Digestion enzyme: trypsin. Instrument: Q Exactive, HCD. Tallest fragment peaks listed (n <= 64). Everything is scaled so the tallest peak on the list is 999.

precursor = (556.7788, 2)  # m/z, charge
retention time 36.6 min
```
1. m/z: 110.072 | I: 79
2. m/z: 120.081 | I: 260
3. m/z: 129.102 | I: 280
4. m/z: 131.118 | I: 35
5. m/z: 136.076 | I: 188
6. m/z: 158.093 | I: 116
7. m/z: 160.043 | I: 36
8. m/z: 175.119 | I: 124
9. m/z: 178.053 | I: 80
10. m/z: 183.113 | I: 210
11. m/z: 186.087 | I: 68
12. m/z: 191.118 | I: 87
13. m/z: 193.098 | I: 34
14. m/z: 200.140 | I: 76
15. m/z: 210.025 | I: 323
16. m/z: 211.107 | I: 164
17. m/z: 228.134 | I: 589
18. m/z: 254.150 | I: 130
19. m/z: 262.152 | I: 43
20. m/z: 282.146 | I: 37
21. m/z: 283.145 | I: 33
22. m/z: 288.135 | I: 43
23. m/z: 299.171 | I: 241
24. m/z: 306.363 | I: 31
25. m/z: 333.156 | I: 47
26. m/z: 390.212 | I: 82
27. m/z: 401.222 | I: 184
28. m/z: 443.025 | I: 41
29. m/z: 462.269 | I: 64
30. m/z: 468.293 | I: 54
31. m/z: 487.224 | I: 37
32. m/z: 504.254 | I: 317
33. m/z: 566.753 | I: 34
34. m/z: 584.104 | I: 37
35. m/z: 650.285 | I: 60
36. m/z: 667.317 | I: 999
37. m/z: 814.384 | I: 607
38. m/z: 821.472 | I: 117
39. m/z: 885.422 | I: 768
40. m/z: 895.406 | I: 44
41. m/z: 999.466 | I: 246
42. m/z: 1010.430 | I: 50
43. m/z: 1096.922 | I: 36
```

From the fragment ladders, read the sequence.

In neutral form, the 2+ precursor at m/z 556.7788 has a mass of 1111.543 Da.

y series, read from the C-terminus, starting from water plus a proton (19.018):
y1 175.119: +156.101 = R
y2 262.152: +87.033 = S
y3 390.212: +128.060 = Q
y4 504.254: +114.042 = N
y5 667.317: +163.063 = Y
y6 814.384: +147.067 = F
y7 885.422: +71.038 = A
y8 999.466: +114.044 = N
The gap from the last y ion to the whole peptide (MH+) is 113.08, which corresponds to L/I

b ladder, read from the N-terminal end, beginning with a proton (1.007):
b2 228.134: +227.127 = a gap that fits A + R, or L/I + N, or Q + V (order open)
b3 299.171: +71.037 = A

Matched peptide: LNAFYNQSR. Calculated mass: 1111.541 Da. Telling L from I takes more than these masses.

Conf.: 0.99
Marked peaks:
immonium F 120.08
immonium Y 136.08
y1-NH3 158.09
y1 175.12
internal NA 186.09
a2 200.14
b2-NH3 211.11
b2 228.13
y2 262.15
b3-NH3 282.15
b3 299.17
internal NAF 333.16
y3 390.21
y4-NH3 487.22
y4 504.25
y5-NH3 650.29
y5 667.32
y6 814.38
y7 885.42
y8 999.47